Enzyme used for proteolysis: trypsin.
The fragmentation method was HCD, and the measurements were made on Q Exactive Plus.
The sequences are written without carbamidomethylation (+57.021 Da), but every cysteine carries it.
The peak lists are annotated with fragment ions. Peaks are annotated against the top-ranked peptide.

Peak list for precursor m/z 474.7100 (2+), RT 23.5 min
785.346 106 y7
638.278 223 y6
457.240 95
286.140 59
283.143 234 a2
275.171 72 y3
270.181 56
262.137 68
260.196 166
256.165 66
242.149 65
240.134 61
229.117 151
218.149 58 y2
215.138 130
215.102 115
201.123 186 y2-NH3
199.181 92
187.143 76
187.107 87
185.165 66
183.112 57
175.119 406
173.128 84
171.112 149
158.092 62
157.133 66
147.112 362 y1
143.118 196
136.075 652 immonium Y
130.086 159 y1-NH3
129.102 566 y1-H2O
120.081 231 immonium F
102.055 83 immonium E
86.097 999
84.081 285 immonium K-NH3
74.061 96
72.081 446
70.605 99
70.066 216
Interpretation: YFAM[+31.9898]EGAK
Estimated confidence: 0.90
Modifications: dioxidation on M4; Calculated mass: 947.4059 Da; Precursor error: -0.4 ppm; Intensity explained: 43%; Bond coverage: 5 of 7; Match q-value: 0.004; Residues the ladder does not order: A3-E5